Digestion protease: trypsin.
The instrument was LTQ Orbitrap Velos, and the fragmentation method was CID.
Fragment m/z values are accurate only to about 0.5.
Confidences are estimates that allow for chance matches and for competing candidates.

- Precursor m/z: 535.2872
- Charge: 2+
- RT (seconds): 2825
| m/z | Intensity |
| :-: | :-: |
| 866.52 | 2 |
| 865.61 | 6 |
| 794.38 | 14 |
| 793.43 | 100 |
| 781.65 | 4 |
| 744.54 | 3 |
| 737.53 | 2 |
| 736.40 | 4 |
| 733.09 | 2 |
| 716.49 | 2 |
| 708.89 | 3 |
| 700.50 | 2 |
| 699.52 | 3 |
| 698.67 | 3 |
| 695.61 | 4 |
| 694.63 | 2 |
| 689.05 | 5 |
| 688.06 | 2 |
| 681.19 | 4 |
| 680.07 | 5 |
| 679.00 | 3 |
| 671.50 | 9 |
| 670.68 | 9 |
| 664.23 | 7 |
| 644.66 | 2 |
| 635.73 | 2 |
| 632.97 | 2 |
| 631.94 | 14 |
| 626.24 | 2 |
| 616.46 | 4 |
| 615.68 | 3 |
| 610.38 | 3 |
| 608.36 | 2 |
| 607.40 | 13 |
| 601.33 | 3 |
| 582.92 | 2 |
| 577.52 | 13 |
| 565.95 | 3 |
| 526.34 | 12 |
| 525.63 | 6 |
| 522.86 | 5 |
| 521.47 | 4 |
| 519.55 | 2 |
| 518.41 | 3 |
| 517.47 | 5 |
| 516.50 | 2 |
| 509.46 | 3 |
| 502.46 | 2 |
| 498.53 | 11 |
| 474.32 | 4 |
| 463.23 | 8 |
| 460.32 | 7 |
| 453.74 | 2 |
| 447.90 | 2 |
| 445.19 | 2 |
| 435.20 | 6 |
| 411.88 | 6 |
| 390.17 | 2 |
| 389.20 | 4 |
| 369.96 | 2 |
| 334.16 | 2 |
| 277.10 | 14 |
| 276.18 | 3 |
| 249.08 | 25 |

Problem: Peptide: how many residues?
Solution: 9 residues.

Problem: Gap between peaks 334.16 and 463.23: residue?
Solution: The gap equals 129.07 and corresponds to glutamate (E), which has a residue mass of 129.04.

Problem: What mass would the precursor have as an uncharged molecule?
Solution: Mass (neutral) 1068.560 Da, computed as (m/z − 1.00728) × 2.

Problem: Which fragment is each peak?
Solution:
mz,ion
793.43,y7
249.08,a2
277.10,b2
607.40,y5
526.34,p-H2O++
463.23,b4
460.32,y4
736.40,y6
389.20,y3
276.18,y2
610.38,b5
737.53,y6 isotope
334.16,b3
608.36,y5 isotope
445.19,b4-H2O

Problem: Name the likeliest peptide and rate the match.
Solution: {"YLGEFALTR": "99%"}

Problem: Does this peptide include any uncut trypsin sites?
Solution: Missed cleavages: none.

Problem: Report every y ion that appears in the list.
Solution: y2, y3, y4, y5, y6 and y7.

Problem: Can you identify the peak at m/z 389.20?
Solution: mz=389.20; ion=y3; description=the last 3 residues (LTR), charge 1+